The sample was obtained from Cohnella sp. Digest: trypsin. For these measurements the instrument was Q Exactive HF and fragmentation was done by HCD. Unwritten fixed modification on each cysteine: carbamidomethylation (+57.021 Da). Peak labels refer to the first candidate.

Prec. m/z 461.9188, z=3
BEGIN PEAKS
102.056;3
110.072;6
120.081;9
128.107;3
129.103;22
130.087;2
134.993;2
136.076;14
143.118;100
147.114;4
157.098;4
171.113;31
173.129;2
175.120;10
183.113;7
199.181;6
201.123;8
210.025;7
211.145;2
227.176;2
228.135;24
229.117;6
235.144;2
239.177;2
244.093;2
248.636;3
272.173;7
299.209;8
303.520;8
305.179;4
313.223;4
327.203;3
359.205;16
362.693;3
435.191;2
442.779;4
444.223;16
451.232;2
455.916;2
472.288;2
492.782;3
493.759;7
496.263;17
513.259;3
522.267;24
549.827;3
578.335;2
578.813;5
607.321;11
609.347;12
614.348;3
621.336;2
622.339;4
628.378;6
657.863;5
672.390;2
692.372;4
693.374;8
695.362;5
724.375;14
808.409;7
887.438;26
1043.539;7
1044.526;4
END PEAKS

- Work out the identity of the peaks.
  175.120,y1
272.173,y2
359.205,y3
496.263,y4
248.636,y4++
609.347,y5
305.179,y5++
724.375,y6
362.693,y6++
887.438,y7
444.223,y7++
493.759,y8++
1043.539,y9
522.267,y9++
578.813,y10++
607.321,y11++
171.113,b2
228.135,b3
513.259,y9-H2O++
143.118,a2
455.916,parent-H2O+++
692.372,parent++
129.103,internal-GV-CO
157.098,internal-GV
201.123,internal-DI-CO
229.117,internal-DI
327.203,internal-GLGV
435.191,internal-GVYD
110.072,Imm-H
136.076,Imm-Y

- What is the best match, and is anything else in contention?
  GIGLGVYDIHSPR
Est. probability: 0.99

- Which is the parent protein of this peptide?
  5-methyltetrahydropteroyltriglutamate--homocysteine methyltransferase (metE, A0A3D9ICC8, Cohnella phaseoli), residues 689 to 701; it is shared, with other genes numbering 1.

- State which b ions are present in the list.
  b2 and b3.